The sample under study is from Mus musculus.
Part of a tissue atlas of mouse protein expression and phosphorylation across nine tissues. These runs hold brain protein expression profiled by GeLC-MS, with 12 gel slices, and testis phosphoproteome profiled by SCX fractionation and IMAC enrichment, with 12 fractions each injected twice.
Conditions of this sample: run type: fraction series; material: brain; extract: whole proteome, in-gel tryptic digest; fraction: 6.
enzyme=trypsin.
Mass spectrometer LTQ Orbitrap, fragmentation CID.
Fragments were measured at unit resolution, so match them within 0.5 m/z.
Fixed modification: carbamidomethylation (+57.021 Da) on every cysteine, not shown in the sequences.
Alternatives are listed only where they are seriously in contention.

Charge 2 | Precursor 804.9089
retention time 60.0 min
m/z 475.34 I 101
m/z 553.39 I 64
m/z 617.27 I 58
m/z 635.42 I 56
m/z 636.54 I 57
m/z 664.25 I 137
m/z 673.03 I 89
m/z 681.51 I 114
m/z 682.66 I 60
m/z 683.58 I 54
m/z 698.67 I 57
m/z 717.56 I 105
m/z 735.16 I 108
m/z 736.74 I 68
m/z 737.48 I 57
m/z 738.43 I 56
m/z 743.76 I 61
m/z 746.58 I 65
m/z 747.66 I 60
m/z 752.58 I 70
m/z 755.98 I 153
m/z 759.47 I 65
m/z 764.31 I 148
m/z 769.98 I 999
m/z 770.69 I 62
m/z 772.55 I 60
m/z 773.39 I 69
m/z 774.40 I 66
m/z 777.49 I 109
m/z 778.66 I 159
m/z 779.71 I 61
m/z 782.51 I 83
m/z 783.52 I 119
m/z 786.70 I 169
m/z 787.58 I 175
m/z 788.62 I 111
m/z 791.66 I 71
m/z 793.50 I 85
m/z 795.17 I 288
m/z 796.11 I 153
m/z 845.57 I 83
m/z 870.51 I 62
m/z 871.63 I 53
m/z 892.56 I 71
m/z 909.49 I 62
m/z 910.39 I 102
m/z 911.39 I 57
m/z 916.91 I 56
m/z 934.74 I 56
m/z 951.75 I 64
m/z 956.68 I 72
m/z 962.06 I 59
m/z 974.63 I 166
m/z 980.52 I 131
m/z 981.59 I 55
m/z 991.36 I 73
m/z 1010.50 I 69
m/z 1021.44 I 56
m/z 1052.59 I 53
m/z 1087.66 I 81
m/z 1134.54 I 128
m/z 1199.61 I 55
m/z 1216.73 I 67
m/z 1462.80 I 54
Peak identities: 475.34: y4, 717.56: y6 +EI, 845.57: y7 +Q, 974.63: y8 +E, 1087.66: y9 +L, 1216.73: y10 +E, 673.03: y11^2 +Q, 635.42: b5, 764.31: b6 +E, 892.56: b7 +Q, 1021.44: b8 +E, 1134.54: b9 +I, 1462.80: b12 +NTL, 1199.61: y10-17, 617.27: b5-18
Proposed sequence: TYQELEQEINTLK
Conf.: firm
Competing matches: none
Modifications: none
Molecular formula: C70H113N17O26
Calculated monoisotopic mass: 1607.8043 Da
Error: -0.6 ppm
Bond coverage: 9 of 12
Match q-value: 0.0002
Protein's organism: Mus musculus
Observed mass: 1607.803 Da